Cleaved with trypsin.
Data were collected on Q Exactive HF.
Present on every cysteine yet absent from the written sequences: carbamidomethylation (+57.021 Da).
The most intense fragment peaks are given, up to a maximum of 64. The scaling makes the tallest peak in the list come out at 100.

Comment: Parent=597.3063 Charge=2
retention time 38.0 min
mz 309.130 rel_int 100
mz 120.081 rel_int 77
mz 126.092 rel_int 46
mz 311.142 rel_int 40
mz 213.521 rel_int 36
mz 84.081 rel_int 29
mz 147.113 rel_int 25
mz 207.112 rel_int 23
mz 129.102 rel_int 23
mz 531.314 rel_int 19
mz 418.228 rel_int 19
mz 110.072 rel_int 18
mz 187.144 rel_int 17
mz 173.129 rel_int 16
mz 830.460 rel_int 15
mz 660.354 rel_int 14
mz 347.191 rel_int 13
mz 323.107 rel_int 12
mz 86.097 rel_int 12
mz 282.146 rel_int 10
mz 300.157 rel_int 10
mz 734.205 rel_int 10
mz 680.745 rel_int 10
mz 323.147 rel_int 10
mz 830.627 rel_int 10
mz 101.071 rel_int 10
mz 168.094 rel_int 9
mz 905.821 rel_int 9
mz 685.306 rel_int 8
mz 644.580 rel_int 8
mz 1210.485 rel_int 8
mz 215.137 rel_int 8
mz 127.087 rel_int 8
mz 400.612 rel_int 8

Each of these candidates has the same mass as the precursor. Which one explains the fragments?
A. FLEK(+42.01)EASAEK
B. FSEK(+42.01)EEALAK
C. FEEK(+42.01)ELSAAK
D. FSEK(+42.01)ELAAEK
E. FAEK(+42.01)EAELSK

Selected: D, FSEK(+42.01)ELAAEK.

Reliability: 99%
Peak labels: 84.081 Imm-K-NH3 | 86.097 Imm-L/I | 120.081 Imm-F | 126.092 Imm-K(ac)-NH3 | 129.102 y1-H2O | 147.113 y1 | 207.112 a2 | 323.147 b5-H2O++ | 347.191 y3 | 418.228 y4 | 531.314 y5 | 660.354 y6 | 830.460 y7